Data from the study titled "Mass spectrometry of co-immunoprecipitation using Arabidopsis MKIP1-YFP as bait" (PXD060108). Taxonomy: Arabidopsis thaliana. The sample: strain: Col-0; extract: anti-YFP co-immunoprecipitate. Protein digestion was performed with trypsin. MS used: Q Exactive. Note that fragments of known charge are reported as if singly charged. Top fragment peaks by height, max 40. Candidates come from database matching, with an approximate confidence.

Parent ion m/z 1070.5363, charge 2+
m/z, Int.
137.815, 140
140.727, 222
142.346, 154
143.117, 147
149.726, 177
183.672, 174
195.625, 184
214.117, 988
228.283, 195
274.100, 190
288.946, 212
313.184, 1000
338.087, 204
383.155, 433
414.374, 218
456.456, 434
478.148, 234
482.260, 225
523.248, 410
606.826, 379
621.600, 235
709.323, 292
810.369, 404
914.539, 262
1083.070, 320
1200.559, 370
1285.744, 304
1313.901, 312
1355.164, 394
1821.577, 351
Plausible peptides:
  NVVLGETGAVFGSVTWFDGGK - 0.90
PTMs: none; Mass error: -2.6 ppm; Source protein: Subtilisin-like protease SBT1.6 (SBT1.6, O49607); Residues: 729-749; Species: Arabidopsis thaliana; Observed mass: 2139.058 Da; Order not shown by the fragments: N1-V2, L4-V10, F11-V14, F17-K21
Marked peaks: y5 (523.25) | y6 (709.32) | y7 (810.37) | y11 (1200.56) | b2 (214.12) | b3 (313.18)